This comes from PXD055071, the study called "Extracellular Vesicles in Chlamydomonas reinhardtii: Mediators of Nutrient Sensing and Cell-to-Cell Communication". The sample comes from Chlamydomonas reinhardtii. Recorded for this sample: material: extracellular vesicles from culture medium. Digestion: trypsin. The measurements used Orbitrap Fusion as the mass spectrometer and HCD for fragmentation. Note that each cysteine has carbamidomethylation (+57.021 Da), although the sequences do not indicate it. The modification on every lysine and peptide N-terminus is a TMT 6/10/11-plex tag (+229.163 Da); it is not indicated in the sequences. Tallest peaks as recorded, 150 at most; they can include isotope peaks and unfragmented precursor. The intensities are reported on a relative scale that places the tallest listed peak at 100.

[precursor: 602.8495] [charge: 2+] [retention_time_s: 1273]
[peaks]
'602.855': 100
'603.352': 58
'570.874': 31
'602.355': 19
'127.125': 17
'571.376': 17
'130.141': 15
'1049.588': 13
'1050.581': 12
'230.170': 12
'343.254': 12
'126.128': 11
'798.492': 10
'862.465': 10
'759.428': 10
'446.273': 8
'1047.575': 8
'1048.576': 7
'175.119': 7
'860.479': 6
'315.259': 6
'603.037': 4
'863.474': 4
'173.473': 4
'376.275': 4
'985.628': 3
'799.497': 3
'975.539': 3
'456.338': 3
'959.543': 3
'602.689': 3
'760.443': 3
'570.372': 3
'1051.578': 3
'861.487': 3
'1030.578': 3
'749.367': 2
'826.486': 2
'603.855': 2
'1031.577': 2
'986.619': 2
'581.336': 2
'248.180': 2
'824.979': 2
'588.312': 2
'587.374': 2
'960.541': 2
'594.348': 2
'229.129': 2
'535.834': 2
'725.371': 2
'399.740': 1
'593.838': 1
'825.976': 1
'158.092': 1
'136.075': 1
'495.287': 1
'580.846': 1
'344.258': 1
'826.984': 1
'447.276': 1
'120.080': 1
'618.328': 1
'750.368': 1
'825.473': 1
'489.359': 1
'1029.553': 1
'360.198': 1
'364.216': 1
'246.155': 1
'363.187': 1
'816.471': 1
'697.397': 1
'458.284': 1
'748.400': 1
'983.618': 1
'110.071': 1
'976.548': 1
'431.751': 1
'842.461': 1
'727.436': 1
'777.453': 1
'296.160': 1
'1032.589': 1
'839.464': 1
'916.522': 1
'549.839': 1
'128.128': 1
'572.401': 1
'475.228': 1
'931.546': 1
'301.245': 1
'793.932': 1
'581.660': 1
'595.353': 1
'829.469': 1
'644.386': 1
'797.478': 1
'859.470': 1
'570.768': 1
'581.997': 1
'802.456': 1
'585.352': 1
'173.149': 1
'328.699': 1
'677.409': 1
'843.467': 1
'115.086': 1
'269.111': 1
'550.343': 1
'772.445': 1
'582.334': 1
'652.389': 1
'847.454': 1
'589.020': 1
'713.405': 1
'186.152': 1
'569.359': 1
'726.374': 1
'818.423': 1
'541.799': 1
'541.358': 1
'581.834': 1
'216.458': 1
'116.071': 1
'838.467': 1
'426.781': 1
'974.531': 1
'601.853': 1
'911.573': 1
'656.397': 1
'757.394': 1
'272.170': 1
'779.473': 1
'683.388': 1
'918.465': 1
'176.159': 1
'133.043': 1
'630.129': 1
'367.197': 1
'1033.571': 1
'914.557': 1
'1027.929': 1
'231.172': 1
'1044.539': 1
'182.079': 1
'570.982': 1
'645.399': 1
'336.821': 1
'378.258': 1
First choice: LLMGDTVAR - near certain, 99%
Precursor mass error: -0.3 ppm; Share of listed intensity explained: 54%; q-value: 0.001; Species: Chlamydomonas reinhardtii; Observed mass: 1203.684 Da; Residues the ladder does not order: G4-D5
Matched peaks: 175.12 = y1+ +R, 246.16 = y2+ +A, 446.27 = y4+ +TV, 618.33 = y6+ +GD, 749.37 = y7+ +M, 343.25 = b1+ +L, 456.34 = b2+ +L, 587.37 = b3+ +M, 759.43 = b5+ +GD, 860.48 = b6+ +T, 959.54 = b7+ +V, 1030.58 = b8+ +A, 158.09 = y1-NH3+, 229.13 = y2-NH3+, 842.46 = b6-H2O+, 315.26 = a1+, 931.55 = a7+, 593.84 = precursor-H2O++, 602.86 = precursor++, 230.17 = intact tag, 126.13 = reporter, 127.13 = reporter, 128.13 = reporter, 130.14 = reporter, 231.17 = intact tag isotope, 344.26 = b1+ isotope, 447.28 = y4+ isotope, 603.35 = precursor++ isotope, 603.86 = precursor++ 2nd isotope, 750.37 = y7+ isotope, 843.47 = b6-H2O+ isotope, 861.49 = b6+ isotope, 960.54 = b7+ isotope, 1031.58 = b8+ isotope, 1032.59 = b8+ 2nd isotope